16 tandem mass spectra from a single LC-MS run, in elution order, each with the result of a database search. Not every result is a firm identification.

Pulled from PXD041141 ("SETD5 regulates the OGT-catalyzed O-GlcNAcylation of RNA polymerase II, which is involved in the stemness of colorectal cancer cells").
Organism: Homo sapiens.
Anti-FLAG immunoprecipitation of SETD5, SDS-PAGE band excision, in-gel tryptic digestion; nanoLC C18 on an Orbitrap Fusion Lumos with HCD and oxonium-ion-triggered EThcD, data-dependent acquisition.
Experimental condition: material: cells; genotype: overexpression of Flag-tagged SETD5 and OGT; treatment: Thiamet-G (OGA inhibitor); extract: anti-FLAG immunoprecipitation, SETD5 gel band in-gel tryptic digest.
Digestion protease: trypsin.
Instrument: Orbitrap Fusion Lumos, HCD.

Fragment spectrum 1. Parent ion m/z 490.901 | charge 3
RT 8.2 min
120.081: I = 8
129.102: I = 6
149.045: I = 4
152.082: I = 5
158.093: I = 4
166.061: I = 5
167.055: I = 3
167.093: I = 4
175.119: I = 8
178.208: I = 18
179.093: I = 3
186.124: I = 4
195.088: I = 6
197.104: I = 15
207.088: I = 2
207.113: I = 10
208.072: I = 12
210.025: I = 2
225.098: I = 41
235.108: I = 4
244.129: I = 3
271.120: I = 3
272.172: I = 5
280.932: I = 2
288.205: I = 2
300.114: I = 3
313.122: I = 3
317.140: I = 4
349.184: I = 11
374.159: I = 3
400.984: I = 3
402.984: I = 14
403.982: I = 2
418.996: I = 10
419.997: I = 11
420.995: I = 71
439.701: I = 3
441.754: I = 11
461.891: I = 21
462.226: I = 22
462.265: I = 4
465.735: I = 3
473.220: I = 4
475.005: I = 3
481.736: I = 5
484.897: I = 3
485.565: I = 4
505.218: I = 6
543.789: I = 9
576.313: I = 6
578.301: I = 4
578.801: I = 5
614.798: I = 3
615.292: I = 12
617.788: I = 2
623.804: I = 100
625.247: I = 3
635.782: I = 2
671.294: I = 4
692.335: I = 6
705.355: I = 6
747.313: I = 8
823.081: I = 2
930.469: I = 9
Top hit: SHC(cam)RPQENISSR
Estimated confidence: 99%
Also possible: n/a
Identified fragments:
175.119	y1
349.184	y3
462.265	y4
576.313	y5
705.355	y6
930.469	y8
465.735	y8++
543.789	y9++
623.804	y10++
692.335	y11++
461.891	y11+++
225.098	b2
271.120	b4++
505.218	b8++
158.093	y1-NH3
614.798	y10-H2O++
615.292	y10-NH3++
207.088	b2-H2O
197.104	a2
484.897	precursor-H2O+++
317.140	int C(cam)R
462.226	y11+++ iso1

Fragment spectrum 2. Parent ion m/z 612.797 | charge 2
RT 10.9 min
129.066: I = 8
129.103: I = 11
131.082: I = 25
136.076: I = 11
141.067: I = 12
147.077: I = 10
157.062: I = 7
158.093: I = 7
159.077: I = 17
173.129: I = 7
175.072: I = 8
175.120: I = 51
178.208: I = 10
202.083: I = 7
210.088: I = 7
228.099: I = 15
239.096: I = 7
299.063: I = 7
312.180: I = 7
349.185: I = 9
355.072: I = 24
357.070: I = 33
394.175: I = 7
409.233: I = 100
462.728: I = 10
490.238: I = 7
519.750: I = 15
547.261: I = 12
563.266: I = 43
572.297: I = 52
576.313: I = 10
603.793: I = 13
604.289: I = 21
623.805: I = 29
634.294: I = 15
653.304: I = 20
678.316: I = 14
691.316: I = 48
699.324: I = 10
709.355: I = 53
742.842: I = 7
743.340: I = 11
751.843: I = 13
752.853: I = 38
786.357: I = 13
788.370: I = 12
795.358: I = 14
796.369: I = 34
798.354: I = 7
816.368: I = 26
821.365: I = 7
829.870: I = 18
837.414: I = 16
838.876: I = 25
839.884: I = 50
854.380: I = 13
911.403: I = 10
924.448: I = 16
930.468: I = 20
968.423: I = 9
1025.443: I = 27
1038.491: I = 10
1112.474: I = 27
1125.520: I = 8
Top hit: VSNSQHYPHR
Estimated confidence: 99%
Also possible: n/a
Identified fragments:
175.120	y1
312.180	y2
409.233	y3
572.297	y4
709.355	y5
837.414	y6
924.448	y7
462.728	y7++
1038.491	y8
519.750	y8++
1125.520	y9
563.266	y9++
653.304	b6
816.368	b7
158.093	y1-NH3
798.354	b7-H2O
788.370	a7
603.793	precursor-H2O++
604.289	precursor-NH3++
202.083	int SN
136.076	Y immonium

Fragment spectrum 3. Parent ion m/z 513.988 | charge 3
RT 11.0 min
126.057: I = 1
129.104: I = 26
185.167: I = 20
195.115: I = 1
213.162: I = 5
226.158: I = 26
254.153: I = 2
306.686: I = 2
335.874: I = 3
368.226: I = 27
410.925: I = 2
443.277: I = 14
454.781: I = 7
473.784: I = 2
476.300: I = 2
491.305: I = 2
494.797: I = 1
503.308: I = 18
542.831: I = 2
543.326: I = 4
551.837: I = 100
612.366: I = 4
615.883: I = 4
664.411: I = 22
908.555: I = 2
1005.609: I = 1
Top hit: LVPKPPPAKPSRPR
Estimated confidence: 90%
Also possible: n/a
Identified fragments:
612.366	y5
306.686	y5++
908.555	y8
454.781	y8++
1005.609	y9
503.308	y9++
551.837	y10++
615.883	y11++
410.925	y11+++
664.411	y12++
443.277	y12+++
476.300	y13+++
213.162	b2
494.797	y9-NH3++
542.831	y10-H2O++
543.326	y10-NH3++
185.167	a2
195.115	int PP
226.158	int PK
491.305	int PPPAK

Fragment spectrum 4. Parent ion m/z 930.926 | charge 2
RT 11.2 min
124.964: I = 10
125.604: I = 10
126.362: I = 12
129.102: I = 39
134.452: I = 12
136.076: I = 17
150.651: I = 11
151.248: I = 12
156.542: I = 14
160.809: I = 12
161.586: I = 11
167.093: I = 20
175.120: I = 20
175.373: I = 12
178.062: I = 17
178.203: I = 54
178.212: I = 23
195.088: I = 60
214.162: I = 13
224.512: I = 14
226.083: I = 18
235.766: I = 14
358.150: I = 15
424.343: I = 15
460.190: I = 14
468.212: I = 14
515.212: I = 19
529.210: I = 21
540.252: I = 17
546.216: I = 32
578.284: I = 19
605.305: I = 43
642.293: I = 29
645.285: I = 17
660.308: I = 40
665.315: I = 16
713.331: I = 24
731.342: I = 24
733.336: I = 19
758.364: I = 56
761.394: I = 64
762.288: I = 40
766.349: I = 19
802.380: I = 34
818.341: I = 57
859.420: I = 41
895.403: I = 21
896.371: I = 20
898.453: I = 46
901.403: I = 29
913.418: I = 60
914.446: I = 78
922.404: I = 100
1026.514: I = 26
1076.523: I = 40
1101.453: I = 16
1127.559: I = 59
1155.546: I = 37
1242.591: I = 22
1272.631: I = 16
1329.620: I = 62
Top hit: GSSNSVSDTGAHGVQGSSAR
Estimated confidence: 90%
Also possible: n/a
Identified fragments:
175.120	y1
605.305	y6
761.394	y8
898.453	y9
1026.514	y11
1127.559	y12
1242.591	y13
1329.620	y14
665.315	y14++
758.364	y16++
515.212	b6-NH3

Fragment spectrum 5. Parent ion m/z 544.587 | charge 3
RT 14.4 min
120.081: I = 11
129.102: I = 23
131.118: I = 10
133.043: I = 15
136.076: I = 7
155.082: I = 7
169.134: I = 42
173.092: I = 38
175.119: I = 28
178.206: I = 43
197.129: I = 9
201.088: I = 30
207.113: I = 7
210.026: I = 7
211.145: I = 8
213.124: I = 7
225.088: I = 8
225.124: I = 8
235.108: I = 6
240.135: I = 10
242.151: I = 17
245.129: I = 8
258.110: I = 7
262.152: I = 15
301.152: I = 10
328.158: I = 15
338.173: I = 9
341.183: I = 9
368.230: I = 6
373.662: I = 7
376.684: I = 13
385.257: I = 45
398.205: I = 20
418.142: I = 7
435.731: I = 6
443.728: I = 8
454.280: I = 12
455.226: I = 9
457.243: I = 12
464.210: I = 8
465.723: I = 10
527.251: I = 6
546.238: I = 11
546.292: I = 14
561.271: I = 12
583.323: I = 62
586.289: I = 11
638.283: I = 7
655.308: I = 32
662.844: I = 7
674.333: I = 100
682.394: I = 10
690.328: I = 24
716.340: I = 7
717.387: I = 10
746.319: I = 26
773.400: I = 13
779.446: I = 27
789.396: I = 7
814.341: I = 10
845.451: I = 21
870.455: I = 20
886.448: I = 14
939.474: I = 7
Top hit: AEKQEC(cam)P(ox)VEC(cam)PLR
Estimated confidence: 75%
Also possible: n/a
Identified fragments:
175.119	y1
385.257	y3
674.333	y5
773.400	y6
886.448	y7
443.728	y7++
716.340	y11++
201.088	b2
457.243	b4
586.289	b5
746.319	b6
373.662	b6++
368.230	y3-NH3
173.092	a2
418.142	int QEC(cam)
546.238	int KQEC(cam)
133.043	C(cam) immonium

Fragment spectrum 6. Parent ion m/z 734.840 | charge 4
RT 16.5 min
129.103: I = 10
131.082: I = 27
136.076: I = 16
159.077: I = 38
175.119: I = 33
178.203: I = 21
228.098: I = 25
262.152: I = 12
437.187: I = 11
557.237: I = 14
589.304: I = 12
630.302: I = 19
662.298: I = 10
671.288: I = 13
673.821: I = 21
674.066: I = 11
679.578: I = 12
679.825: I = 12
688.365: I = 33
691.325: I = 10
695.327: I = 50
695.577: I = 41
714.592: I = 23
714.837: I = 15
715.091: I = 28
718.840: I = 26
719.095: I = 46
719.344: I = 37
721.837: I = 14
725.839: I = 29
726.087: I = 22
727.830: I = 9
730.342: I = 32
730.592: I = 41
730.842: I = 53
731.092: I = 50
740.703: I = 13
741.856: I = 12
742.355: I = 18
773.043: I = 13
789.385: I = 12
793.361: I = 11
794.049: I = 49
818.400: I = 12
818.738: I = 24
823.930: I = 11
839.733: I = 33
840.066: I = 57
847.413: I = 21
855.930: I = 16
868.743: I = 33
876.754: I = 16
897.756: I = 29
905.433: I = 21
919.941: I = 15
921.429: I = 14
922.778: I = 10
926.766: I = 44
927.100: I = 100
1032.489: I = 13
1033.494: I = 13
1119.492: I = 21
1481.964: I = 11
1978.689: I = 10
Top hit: GTSSSHC(cam)RPQENISSRW(diox)M(ox)VPTSVER
Estimated confidence: 80%
Also possible: n/a
Identified fragments:
175.119	y1
688.365	y6
741.856	y12++
919.941	y15++
1032.489	y17++
740.703	y18+++
794.049	y19+++
839.733	y20+++
868.743	y21+++
897.756	y22+++
926.766	y23+++
695.327	y23++++
159.077	b2
557.237	b6
437.187	b8++
671.288	b12++
727.830	b13++
921.429	b24+++
789.385	y13-H2O++
228.098	b3-H2O
131.082	a2
718.840	precursor-CH4SO++++
730.342	precursor-H2O++++
730.592	precursor-NH3++++
695.577	y23++++ iso1
719.095	precursor-CH4SO++++ iso1
719.344	precursor-CH4SO++++ iso2
730.842	precursor-NH3++++ iso1
731.092	precursor-NH3++++ iso2
742.355	y12++ iso1
840.066	y20+++ iso1
927.100	y23+++ iso1

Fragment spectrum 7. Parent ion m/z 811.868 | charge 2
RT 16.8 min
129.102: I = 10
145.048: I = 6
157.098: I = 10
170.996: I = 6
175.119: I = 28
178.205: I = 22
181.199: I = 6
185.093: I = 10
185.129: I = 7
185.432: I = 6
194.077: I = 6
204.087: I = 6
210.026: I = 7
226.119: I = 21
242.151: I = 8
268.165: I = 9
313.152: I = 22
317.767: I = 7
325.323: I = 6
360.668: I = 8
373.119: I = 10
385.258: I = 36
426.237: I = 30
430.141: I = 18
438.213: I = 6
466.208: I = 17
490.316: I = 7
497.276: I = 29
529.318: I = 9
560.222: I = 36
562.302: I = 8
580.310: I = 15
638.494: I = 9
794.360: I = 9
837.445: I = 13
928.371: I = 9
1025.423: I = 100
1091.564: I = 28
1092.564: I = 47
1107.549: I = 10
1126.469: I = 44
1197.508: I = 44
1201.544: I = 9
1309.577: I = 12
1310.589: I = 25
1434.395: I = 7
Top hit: SPQLATPGSSHPGEEE
Estimated confidence: 90%
Also possible: n/a
Identified fragments:
560.222	y5
928.371	y9
1025.423	y10
1126.469	y11
1197.508	y12
1310.589	y13
185.093	b2
313.152	b3
426.237	b4
497.276	b5
580.310	b6-H2O
157.098	a2
185.129	int LA
226.119	int PQ
242.151	int QL
466.208	int PGSSH

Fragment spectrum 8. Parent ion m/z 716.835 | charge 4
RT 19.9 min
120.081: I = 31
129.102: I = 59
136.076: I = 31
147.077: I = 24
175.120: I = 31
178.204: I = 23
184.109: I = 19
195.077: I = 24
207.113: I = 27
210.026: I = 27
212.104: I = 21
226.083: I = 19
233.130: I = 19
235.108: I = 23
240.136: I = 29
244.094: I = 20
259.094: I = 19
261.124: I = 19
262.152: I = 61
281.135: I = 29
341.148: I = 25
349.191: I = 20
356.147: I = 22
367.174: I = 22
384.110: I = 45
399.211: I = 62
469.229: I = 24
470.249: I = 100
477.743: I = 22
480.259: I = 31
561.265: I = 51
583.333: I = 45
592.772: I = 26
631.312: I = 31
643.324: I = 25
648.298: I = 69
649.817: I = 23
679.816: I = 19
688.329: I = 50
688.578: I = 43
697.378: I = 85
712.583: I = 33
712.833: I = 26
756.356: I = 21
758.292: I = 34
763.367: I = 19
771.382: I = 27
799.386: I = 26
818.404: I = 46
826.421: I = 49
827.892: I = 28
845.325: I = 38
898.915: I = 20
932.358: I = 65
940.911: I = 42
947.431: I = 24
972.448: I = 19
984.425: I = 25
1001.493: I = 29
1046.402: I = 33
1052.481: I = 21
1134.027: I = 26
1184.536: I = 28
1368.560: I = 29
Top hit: NPEEKPEEEKEEVIDDQENLAHSR
Estimated confidence: 99%
Also possible: n/a
Identified fragments:
175.120	y1
262.152	y2
399.211	y3
470.249	y4
583.333	y5
697.378	y6
349.191	y6++
233.130	y6+++
826.421	y7
477.743	y8++
1184.536	y10
592.772	y10++
763.367	y13++
827.892	y14++
1134.027	y19++
756.356	y19+++
688.329	y23++++
212.104	b2
341.148	b3
469.229	y8-NH3++
1052.481	y9-NH3
195.077	b2-NH3
184.109	a2
712.583	precursor-NH3++++
356.147	int PEE
688.578	y23++++ iso1
712.833	precursor-NH3++++ iso1

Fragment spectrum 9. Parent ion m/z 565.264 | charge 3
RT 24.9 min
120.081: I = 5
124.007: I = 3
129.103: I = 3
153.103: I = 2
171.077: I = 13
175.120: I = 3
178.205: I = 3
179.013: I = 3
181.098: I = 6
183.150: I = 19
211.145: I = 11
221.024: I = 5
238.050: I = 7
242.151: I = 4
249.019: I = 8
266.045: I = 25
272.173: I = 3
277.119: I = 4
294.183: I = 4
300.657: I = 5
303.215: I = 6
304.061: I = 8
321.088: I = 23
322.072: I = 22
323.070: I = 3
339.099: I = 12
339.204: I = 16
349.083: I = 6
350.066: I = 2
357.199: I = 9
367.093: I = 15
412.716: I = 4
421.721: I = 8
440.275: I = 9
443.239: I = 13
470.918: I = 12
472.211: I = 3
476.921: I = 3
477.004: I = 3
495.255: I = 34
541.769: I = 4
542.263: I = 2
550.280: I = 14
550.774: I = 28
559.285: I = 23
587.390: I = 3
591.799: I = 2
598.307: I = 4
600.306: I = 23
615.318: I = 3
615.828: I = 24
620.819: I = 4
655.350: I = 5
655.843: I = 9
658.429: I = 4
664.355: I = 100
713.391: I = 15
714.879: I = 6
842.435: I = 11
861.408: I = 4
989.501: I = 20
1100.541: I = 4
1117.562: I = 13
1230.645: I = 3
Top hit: C(triox)NTPLQFELC(cam)HRK
Estimated confidence: 85%
Also possible: n/a
Identified fragments:
303.215	y2
440.275	y3
600.306	y4
300.657	y4++
713.391	y5
357.199	y5++
842.435	y6
421.721	y6++
989.501	y7
495.255	y7++
1117.562	y8
559.285	y8++
1230.645	y9
615.828	y9++
664.355	y10++
443.239	y10+++
714.879	y11++
476.921	y11+++
266.045	b2
367.093	b3
129.103	y1-H2O
412.716	y6-H2O++
1100.541	y8-NH3
550.280	y8-H2O++
550.774	y8-NH3++
655.350	y10-H2O++
655.843	y10-NH3++
249.019	b2-NH3
349.083	b3-H2O
350.066	b3-NH3
124.007	a1
238.050	a2
339.099	a3
183.150	int PL-CO
211.145	int PL
242.151	int LQ
277.119	int FE
339.204	int PLQ
615.318	int PLQFE
120.081	F immonium

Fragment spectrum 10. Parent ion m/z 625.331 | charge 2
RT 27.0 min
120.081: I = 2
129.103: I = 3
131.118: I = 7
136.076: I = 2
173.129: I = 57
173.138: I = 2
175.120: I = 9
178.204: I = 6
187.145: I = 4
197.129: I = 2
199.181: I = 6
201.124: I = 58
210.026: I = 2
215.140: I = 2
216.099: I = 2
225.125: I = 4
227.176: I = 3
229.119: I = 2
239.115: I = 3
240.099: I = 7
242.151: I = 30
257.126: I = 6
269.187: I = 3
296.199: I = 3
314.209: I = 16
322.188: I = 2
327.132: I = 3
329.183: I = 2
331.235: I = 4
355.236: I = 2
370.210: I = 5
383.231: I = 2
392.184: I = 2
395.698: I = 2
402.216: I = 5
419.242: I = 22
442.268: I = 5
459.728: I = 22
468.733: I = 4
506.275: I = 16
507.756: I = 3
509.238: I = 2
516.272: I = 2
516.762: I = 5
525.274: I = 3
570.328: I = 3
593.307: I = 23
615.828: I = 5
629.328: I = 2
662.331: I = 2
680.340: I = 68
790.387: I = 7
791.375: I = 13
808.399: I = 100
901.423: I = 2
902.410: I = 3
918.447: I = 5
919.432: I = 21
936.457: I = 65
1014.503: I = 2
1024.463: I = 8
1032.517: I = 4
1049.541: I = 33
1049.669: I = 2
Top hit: SLLQQSSSPFR
Estimated confidence: 99%
Also possible: n/a
Identified fragments:
175.120	y1
322.188	y2
419.242	y3
506.275	y4
593.307	y5
680.340	y6
808.399	y7
936.457	y8
468.733	y8++
1049.541	y9
525.274	y9++
201.124	b2
314.209	b3
442.268	b4
570.328	b5
402.216	y3-NH3
662.331	y6-H2O
790.387	y7-H2O
791.375	y7-NH3
395.698	y7-H2O++
918.447	y8-H2O
919.432	y8-NH3
459.728	y8-H2O++
1032.517	y9-NH3
516.272	y9-H2O++
516.762	y9-NH3++
296.199	b3-H2O
173.129	a2
199.181	int LL-CO
216.099	int QS
227.176	int LL
242.151	int LQ
257.126	int QQ
355.236	int LLQ
370.210	int LQQ
120.081	F immonium

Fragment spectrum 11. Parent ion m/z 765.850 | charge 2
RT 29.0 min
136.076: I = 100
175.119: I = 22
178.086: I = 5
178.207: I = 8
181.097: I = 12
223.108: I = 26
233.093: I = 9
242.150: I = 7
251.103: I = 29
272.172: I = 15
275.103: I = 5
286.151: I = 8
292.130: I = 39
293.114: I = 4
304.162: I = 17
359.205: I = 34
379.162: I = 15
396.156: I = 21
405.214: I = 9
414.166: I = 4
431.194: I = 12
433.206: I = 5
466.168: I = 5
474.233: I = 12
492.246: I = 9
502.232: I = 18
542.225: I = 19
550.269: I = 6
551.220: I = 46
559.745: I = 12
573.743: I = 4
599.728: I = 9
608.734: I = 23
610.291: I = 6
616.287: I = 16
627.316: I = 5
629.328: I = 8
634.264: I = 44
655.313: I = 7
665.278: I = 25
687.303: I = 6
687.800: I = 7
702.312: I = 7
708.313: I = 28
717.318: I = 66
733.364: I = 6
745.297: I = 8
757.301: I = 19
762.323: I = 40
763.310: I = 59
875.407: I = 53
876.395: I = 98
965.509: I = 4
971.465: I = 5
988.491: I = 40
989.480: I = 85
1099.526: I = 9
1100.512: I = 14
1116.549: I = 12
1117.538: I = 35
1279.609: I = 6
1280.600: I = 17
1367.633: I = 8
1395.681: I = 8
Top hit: YSYQLLQ(deam)C(cam)DSPR
Estimated confidence: 95%
Also possible: n/a
Identified fragments:
175.119	y1
272.172	y2
359.205	y3
474.233	y4
634.264	y5
763.310	y6
876.395	y7
989.480	y8
1117.538	y9
1280.600	y10
1367.633	y11
251.103	b2
414.166	b3
542.225	b4
655.313	b5
745.297	y6-H2O
971.465	y8-H2O
1099.526	y9-H2O
1100.512	y9-NH3
550.269	y9-H2O++
233.093	b2-H2O
396.156	b3-H2O
223.108	a2
627.316	a5
242.150	int QL
292.130	int YQ
379.162	int SYQ
405.214	int YQL
492.246	int SYQL
136.076	Y immonium

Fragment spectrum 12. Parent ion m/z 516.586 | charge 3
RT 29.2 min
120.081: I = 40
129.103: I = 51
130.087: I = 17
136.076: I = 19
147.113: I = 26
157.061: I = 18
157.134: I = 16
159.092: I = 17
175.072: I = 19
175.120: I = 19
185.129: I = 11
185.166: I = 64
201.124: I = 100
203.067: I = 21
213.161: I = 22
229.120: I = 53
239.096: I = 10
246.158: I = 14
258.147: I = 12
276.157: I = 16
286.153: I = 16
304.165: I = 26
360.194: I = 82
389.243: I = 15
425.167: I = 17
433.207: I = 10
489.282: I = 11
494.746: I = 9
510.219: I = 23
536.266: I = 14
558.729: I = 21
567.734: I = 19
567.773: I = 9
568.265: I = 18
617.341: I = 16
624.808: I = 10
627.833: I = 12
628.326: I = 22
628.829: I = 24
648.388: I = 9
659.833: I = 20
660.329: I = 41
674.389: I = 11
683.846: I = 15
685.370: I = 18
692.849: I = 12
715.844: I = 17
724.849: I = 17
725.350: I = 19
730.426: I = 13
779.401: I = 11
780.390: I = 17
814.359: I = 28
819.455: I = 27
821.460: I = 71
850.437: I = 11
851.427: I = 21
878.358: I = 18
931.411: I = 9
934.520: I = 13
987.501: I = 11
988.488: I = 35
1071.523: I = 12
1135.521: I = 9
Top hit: VEAIM(ox)HAFEN(deam)LEK
Estimated confidence: 95%
Also possible: n/a
Identified fragments:
147.113	y1
276.157	y2
389.243	y3
780.390	y6
851.427	y7
988.488	y8
494.746	y8++
1135.521	y9
568.265	y9++
624.808	y10++
660.329	y11++
724.849	y12++
229.120	b2
129.103	y1-H2O
130.087	y1-NH3
258.147	y2-H2O
1071.523	y9-CH4SO
536.266	y9-CH4SO++
628.326	y11-CH4SO++
692.849	y12-CH4SO++
715.844	y12-H2O++
201.124	a2
120.081	F immonium
628.829	y11-CH4SO++ iso1
725.350	y12++ iso1

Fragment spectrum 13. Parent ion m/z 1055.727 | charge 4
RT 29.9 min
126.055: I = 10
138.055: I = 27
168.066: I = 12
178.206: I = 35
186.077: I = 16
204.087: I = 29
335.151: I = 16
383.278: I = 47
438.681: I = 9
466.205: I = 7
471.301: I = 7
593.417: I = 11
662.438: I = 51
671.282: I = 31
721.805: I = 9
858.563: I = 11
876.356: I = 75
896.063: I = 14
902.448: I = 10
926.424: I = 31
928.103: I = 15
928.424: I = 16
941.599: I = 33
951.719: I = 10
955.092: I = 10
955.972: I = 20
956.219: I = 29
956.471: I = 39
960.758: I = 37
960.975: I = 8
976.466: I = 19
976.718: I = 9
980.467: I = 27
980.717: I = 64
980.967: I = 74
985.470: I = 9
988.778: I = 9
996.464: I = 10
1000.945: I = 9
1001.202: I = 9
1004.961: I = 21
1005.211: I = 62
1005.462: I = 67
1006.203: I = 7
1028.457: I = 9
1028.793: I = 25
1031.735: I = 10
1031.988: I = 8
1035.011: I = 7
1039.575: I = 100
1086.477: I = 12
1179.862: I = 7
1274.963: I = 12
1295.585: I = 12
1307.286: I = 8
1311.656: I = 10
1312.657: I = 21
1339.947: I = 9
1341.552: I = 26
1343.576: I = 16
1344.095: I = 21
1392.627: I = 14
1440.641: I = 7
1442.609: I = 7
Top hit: YMEEMADTADAIEMATLDKEMAEERAESLQ(deam)QEVEALK
Estimated confidence: 20%
Also possible: YMEEMADTADAIEMATLDKEMAEERAESLQQ(deam)EVEALK, 20%
Identified fragments, assuming the first:
1341.552	b12

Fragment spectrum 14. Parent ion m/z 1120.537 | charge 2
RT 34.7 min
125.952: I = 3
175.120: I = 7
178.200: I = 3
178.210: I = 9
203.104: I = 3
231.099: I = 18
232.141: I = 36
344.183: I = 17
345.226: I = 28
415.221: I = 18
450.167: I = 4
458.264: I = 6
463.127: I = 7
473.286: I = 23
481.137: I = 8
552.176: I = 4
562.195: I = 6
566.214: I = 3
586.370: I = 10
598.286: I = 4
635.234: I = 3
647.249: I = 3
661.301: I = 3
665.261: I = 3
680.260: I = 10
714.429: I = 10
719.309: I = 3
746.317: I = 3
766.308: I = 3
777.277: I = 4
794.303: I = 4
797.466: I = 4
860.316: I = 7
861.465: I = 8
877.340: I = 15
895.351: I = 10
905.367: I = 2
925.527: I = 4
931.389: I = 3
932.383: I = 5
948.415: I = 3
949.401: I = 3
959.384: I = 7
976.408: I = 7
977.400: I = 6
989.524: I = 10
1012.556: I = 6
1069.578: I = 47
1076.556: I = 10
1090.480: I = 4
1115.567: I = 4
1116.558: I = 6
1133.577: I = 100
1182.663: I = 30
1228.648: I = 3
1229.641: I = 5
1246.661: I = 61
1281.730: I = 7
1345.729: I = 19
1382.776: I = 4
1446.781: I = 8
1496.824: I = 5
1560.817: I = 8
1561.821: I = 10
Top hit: TELAC(triox)NNTVIGSQM(ox)QLQLGR
Estimated confidence: 90%
Also possible: n/a
Identified fragments:
175.120	y1
232.141	y2
345.226	y3
473.286	y4
586.370	y5
714.429	y6
861.465	y7
989.524	y8
1076.556	y9
1133.577	y10
1246.661	y11
1345.729	y12
1446.781	y13
1560.817	y14
231.099	b2
344.183	b3
415.221	b4
566.214	b5
680.260	b6
794.303	b7
895.351	b8
797.466	y7-CH4SO
925.527	y8-CH4SO
1012.556	y9-CH4SO
1069.578	y10-CH4SO
1115.567	y10-H2O
1116.558	y10-NH3
1182.663	y11-CH4SO
1228.648	y11-H2O
1229.641	y11-NH3
1281.730	y12-CH4SO
1382.776	y13-CH4SO
1496.824	y14-CH4SO
777.277	b7-NH3
877.340	b8-H2O
976.408	b9-H2O
977.400	b9-NH3
1090.480	b10-NH3
203.104	a2
766.308	a7
450.167	int LAC(triox)N
481.137	int C(triox)NNT
1561.821	y14 iso1

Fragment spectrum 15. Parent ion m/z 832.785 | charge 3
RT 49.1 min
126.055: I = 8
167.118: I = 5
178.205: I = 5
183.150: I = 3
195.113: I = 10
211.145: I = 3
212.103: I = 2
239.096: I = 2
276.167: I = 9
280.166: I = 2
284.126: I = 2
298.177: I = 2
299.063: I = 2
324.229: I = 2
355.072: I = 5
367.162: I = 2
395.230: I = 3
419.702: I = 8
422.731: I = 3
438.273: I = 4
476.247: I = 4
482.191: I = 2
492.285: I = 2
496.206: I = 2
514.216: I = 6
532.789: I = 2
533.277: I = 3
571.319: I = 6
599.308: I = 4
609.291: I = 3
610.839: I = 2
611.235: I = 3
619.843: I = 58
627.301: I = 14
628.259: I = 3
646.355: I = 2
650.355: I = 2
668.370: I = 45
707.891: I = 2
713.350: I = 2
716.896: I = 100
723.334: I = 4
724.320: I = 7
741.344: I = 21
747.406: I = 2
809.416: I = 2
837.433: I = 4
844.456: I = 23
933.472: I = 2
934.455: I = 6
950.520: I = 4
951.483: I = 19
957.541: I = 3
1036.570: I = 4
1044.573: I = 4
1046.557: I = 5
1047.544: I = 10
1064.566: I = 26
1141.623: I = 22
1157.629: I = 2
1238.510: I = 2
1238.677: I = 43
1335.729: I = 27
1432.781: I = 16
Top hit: NPN(deam)ATELPLLPPPPSLPTIGAETR
Estimated confidence: 95%
Also possible: n/a
Identified fragments:
276.167	y2
476.247	y4
646.355	y6
747.406	y7
844.456	y8
422.731	y8++
957.541	y9
1044.573	y10
1141.623	y11
571.319	y11++
1238.677	y12
619.843	y12++
1335.729	y13
668.370	y13++
1432.781	y14
716.896	y14++
212.103	b2
628.259	b6
741.344	b7
951.483	b9
1064.566	b10
610.839	y12-H2O++
707.891	y14-H2O++
482.191	b5-NH3
611.235	b6-NH3
723.334	b7-H2O
724.320	b7-NH3
933.472	b9-H2O
934.455	b9-NH3
1046.557	b10-H2O
1047.544	b10-NH3
713.350	a7
1036.570	a10
167.118	int PP-CO
183.150	int LP-CO
195.113	int PP
211.145	int LP
280.166	int PSL-H2O
284.126	int PN(deam)A
298.177	int PSL
324.229	int LPL
395.230	int PPSL
492.285	int PPPSL
514.216	int PN(deam)ATE
627.301	int PN(deam)ATEL

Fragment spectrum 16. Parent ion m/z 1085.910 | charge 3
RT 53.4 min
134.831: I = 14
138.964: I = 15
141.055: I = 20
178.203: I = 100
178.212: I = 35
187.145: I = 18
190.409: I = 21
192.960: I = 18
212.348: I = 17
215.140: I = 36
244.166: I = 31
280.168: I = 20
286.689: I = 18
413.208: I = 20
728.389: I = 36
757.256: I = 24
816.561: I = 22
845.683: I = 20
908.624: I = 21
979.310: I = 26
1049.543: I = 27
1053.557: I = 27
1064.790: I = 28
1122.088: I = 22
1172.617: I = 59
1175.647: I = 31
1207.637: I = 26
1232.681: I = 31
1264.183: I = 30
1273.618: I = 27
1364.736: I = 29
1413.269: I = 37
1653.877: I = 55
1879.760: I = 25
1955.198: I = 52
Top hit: ITTDPTVLATTLNMLPGLIHSPLIC(cam)TTPKH
Estimated confidence: 60%
Also possible: n/a
Identified fragments:
1122.088	y20++
1172.617	y21++
1364.736	y25++
1413.269	y26++
215.140	b2
728.389	b7
1049.543	y9-NH3
1273.618	y11-NH3
1653.877	y15-NH3
413.208	b4-H2O
187.145	a2